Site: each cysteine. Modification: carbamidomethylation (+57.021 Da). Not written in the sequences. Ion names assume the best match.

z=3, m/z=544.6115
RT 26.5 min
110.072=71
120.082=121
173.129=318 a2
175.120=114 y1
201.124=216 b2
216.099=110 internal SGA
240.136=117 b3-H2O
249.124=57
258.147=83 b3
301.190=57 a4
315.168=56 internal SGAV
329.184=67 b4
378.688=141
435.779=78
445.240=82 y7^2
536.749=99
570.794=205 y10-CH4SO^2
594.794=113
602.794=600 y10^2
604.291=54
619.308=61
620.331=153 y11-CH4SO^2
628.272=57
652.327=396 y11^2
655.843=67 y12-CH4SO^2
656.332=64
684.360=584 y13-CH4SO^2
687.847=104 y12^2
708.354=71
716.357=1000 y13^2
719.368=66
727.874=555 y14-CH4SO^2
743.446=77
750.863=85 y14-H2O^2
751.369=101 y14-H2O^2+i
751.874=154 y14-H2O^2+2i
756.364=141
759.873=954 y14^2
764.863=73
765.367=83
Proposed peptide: LSGAVGEEIRPSM[Oxidation]NR
ID confidence: 99%
Chemical formula: C66H114N22O24S; Theoretical neutral mass: 1630.8097 Da; Precursor mass error: +1.8 ppm; Share of listed intensity explained: 81%; Cleavages seen: 7 of 14; Protein: GRB2-related adapter protein 2 (GRAP2, O75791); Position in protein: 170-184; Protein's organism: Homo sapiens; Order not shown by the fragments: G6-E8, I9-N14

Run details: Organism of origin: Homo sapiens. Ions fragmented via HCD.